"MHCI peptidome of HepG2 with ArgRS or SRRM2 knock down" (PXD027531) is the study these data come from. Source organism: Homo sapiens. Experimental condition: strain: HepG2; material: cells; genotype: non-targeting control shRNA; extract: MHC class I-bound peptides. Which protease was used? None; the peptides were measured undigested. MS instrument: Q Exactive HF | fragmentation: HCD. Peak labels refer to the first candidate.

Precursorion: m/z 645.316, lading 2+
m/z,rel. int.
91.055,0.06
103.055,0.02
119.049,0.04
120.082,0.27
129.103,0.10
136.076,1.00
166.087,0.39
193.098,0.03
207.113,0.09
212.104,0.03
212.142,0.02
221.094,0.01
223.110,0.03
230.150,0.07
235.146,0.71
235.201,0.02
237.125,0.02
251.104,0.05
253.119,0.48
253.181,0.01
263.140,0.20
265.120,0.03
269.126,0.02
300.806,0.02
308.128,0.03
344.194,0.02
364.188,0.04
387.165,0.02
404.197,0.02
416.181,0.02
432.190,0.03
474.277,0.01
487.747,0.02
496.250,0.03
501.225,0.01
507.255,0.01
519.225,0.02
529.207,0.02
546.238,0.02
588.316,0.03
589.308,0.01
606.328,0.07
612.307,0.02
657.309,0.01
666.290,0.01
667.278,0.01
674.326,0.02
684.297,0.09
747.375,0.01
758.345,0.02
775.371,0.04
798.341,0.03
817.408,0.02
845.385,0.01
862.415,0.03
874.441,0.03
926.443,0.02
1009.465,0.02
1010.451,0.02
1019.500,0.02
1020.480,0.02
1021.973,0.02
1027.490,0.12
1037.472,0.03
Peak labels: 166.087 -> y1; 253.119 -> y2; 416.181 -> y3; 684.297 -> y6; 798.341 -> y7; 926.443 -> y8; 1027.490 -> y9; 263.140 -> b2; 364.188 -> b3; 606.328 -> b5; 817.408 -> b7; 874.441 -> b8; 666.290 -> y6-H2O; 667.278 -> y6-NH3; 1009.465 -> y9-H2O; 1010.451 -> y9-NH3; 474.277 -> b4-H2O; 588.316 -> b5-H2O; 589.308 -> b5-NH3; 1019.500 -> b9-H2O; 1020.480 -> b9-NH3; 235.146 -> a2; 193.098 -> int. GY-CO; 212.104 -> int. NP; 212.142 -> int. TK-H2O; 221.094 -> int. GY; 223.110 -> int. YS-CO; 230.150 -> int. TK; 237.125 -> int. YT-CO; 251.104 -> int. YS; 265.120 -> int. YT; 269.126 -> int. PNG; 344.194 -> int. TKN; 432.190 -> int. PNGY; 507.255 -> int. YTKN; 519.225 -> int. PNGYS; 120.082 -> immonium F; 136.076 -> immonium Y
Putative peptide: VYTKNPNGYSF
Posterior probability: 99%
Lower-ranked matches: none close
Modifications: none | Elemental formula: C60H84N14O18 | Theoretical neutral mass: 1288.6088 Da | Backbone bonds with an ion: 8 of 10 | Residues whose order the peaks leave open: V1-Y2, P6-N7